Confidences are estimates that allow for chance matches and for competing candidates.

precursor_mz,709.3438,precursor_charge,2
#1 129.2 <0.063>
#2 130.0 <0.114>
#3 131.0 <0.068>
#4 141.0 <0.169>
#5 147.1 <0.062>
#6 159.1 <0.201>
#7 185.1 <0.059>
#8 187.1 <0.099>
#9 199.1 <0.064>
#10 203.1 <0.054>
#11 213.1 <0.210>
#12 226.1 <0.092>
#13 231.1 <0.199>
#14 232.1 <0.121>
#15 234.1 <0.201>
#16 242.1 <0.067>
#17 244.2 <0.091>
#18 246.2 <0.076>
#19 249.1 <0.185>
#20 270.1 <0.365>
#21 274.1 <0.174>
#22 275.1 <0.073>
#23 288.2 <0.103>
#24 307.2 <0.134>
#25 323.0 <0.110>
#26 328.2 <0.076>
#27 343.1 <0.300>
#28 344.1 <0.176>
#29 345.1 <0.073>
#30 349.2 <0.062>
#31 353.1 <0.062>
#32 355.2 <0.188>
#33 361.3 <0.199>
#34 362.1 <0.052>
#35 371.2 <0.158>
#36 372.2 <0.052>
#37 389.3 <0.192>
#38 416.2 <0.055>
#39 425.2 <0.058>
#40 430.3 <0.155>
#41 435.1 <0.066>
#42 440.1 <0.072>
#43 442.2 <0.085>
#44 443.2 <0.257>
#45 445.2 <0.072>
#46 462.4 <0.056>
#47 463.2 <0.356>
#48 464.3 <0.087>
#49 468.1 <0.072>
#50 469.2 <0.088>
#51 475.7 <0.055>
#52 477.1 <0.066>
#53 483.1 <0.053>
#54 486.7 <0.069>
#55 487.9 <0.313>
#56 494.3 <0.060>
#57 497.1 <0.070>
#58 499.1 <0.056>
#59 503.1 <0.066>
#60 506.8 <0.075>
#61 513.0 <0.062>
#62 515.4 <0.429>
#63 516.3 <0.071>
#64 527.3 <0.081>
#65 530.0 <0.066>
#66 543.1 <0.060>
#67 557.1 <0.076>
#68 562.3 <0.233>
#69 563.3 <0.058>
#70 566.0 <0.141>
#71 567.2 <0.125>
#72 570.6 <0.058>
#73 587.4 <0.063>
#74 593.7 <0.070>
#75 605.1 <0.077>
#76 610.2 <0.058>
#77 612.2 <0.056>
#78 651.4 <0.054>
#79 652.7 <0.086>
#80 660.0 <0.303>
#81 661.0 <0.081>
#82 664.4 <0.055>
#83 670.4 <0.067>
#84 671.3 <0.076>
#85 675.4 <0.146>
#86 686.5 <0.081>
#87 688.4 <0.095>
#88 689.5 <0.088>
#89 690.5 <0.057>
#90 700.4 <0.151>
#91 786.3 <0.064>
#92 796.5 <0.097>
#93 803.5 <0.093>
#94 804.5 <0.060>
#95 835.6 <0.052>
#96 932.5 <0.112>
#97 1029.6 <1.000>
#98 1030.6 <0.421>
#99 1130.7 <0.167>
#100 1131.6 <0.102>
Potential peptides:
1. GTETPEQLVNDSK | secure, 99%
Theoretical neutral mass: 1416.6733 Da
Matched intensity: 46%
Source protein: Chemotaxis protein CheA (Ccel_2027, B8I3N0)
Residues: 139-151
Organism: Ruminiclostridium cellulolyticum
Measured neutral mass: 1416.673 Da
Assigned peaks:
129.2,y1-18
130.0,y1-17
141.0,b2-18
147.1,y1
159.1,b2
234.1,y2
270.1,b3-18
288.2,b3
349.2,y3
361.3,a4
371.2,b4-18
372.2,b4-18 13C
389.3,b4
445.2,y4-18
463.2,y4
464.3,y4 13C
468.1,b5-18
515.4,y9^2
562.3,y5
563.3,y5 13C
566.0,y10^2
675.4,y6
700.4,p-18^2
786.3,y7-17
803.5,y7
804.5,y7 13C
932.5,y8
1029.6,y9
1030.6,y9 13C
1130.7,y10
1131.6,y10 13C

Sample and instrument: Recorded for this sample: organism: Ruminiclostridium cellulolyticum + Desulfovibrio vulgaris + Methanospirillum hungatei + Methanosaeta concilii; strain: H10 + Hildenborough + JF-1 + GP6; material: cells (quad-culture cell pellet); medium: modified VM medium with 10 g/L cellulose. For digestion, trypsin was used. How were the spectra acquired? On LTQ Orbitrap Elite, using HCD. Low-resolution MS/MS; allow 0.5 m/z on fragment masses.